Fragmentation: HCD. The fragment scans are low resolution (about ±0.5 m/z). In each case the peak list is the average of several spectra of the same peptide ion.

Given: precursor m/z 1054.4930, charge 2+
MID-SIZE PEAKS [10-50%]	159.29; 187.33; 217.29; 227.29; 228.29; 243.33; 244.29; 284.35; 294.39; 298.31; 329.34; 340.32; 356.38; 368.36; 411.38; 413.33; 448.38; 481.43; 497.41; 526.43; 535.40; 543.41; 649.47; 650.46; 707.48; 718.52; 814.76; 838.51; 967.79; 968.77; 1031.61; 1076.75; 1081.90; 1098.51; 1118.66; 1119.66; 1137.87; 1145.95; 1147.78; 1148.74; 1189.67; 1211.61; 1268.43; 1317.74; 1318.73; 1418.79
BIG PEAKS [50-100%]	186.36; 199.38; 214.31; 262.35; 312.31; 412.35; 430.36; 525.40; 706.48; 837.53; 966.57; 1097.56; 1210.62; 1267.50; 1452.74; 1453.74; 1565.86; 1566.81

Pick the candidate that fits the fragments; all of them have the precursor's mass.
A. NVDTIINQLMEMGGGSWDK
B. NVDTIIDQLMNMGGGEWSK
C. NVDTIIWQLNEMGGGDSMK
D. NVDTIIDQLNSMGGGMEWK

Choice A (NVDTIINQLMEMGGGSWDK). Count of matched b and y ions: 15 for A, 6 for B, 6 for C and 8 for D.

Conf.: near certain
Peak identities: 159.29 -> Imm-W | 186.36 -> a2 | 214.31 -> b2 | 244.29 -> y2-H2O | 262.35 -> y2 | 312.31 -> b3-NH3 | 329.34 -> b3 | 412.35 -> b4-H2O | 430.36 -> b4 | 448.38 -> y3 | 525.40 -> b5-H2O | 535.40 -> y4 | 543.41 -> b5 | 649.47 -> y6 | 706.48 -> y7 | 707.48 -> y7 iso1 | 837.53 -> y8 | 838.51 -> y8 iso1 | 966.57 -> y9 | 1097.56 -> y10 | 1098.51 -> y10 iso1 | 1210.62 -> y11 | 1211.61 -> y11 iso1 | 1452.74 -> y13 | 1453.74 -> y13 iso1 | 1565.86 -> y14 | 1566.81 -> y14 iso1